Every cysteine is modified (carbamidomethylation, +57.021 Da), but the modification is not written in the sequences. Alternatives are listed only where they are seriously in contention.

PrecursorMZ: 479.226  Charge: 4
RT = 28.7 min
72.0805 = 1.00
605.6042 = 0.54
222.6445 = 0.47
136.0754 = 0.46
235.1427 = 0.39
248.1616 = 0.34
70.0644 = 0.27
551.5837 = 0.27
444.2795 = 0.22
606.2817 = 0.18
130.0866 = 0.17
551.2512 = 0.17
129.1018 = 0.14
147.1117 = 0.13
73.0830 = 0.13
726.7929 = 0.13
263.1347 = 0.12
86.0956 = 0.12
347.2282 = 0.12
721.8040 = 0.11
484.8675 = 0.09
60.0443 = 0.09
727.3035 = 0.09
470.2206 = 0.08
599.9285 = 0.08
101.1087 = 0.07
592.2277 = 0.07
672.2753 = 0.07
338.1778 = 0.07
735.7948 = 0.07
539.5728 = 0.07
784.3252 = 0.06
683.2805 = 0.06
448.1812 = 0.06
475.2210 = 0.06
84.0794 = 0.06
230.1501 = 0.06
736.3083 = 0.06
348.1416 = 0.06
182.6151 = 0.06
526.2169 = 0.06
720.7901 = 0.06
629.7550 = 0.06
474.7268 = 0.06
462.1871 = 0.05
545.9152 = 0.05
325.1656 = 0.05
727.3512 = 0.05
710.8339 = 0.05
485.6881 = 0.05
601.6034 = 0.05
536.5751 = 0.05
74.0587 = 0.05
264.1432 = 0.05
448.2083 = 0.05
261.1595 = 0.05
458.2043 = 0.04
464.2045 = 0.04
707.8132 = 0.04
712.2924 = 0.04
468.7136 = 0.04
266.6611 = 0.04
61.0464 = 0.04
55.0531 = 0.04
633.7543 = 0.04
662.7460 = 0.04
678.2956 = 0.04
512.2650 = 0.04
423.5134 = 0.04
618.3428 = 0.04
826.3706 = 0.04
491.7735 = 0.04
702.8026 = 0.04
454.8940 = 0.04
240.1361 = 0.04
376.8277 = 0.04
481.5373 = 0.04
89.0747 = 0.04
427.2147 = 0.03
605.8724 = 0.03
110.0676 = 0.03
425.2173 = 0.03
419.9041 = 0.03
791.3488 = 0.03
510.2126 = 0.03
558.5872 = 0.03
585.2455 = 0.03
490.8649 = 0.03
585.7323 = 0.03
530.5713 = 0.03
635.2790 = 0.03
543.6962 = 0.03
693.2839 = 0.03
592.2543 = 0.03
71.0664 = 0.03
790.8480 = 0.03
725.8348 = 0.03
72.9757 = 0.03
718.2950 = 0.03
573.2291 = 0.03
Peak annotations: 147.1117 [y1 +K], 74.0587 [y1++], 248.1616 [y2 +T], 347.2282 [y3 +V], 444.2795 [y4 +P], 222.6445 [y4++], 618.3428 [y6 +SS], 710.8339 [y13++], 790.8480 [y14++ +C], 826.3706 [y15++ +A], 551.2512 [y15+++], 605.6042 [y16+++ +Y], 263.1347 [b2 +VY], 592.2277 [b10++], 735.7948 [b13++ +LSS], 784.3252 [b14++ +P], 129.1018 [y1-H2O], 130.0866 [y1-NH3], 230.1501 [y2-H2O], 683.2805 [b12-H2O++], 726.7929 [b13-H2O++], 727.3035 [b13-NH3++], 235.1427 [a2], 474.7268 [parent-H2O++++], 338.1778 [internal-VTH], 60.0443 [Imm-S], 70.0644 [Imm-P], 72.0805 [Imm-V], 84.0794 [Imm-K-NH3], 86.0956 [Imm-L/I], 110.0676 [Imm-H], 136.0754 [Imm-Y], 71.0664 [Imm-P iso1], 73.0830 [Imm-V iso1], 551.5837 [y15+++ iso1], 791.3488 [y14++ iso1]
Top candidate: VYACEVTHQGLSSPVTK plus a potassium ion in place of a proton (+37.956 Da), site not determined
Assignment confidence: highly likely, 90%
Observed mass: 1912.875 Da

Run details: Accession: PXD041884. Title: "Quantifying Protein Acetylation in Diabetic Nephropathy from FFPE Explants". This one is from Homo sapiens. Sample conditions: material: kidney explant tissue (formalin-fixed paraffin-embedded); clinical group: non-diabetic control. Digest: trypsin. Which instrument and fragmentation? 6550 iFunnel Q-TOF LC/MS and CID.